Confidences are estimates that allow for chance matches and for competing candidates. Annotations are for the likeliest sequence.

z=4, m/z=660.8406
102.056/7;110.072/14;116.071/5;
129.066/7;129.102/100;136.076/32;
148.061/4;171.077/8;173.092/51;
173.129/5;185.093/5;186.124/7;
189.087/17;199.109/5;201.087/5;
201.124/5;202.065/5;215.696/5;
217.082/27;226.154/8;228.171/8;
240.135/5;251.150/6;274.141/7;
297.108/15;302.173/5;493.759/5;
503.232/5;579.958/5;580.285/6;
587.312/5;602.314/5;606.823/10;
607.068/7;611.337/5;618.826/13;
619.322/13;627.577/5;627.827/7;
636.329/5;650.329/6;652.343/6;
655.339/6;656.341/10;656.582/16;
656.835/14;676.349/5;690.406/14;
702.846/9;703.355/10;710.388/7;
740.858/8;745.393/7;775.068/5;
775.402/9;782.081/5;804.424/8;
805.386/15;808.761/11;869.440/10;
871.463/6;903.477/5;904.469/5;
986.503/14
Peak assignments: {"297.108": "y2", "986.503": "y8", "493.759": "y8^2", "618.826": "y10^2", "676.349": "y11^2", "740.858": "y12^2", "805.386": "y13^2", "869.440": "y14^2", "579.958": "y14^3", "775.068": "y20^3", "808.761": "y21^3", "606.823": "y21^4", "217.082": "b2", "703.355": "b7", "804.424": "b8", "903.477": "b9", "702.846": "b13^2", "782.081": "b21^3", "636.329": "b12-18^2", "189.087": "a2", "656.341": "precursor-18^4", "656.582": "precursor-17^4", "302.173": "internal-TVT", "690.406": "internal-PRNPPK", "102.056": "immonium E", "110.072": "immonium H", "136.076": "immonium Y", "619.322": "y10^2 M+1", "656.835": "precursor-17^4 M+1", "775.402": "y20^3 M+1"}
Top candidate: TDTGKTVTVKEEDIHPRNPPKYD (confident, 99%)
Modifications: none; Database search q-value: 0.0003; Neutral mass: 2639.333 Da; Order not fixed by the main ion series: T1-D2, G4-V7, I14-H15, P16-K21, Y22-D23

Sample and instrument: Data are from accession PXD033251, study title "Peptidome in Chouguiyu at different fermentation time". Species: Siniperca chuatsi. Sample conditions: material: fermented fish (Chouguiyu); treatment: spontaneous fermentation; time: 8 days fermentation; extract: peptide extract (0.01 M HCl, ethanol deproteinised). Was there a digestion step? No, the peptides were measured without protease treatment. Instrument: Q Exactive HF, HCD.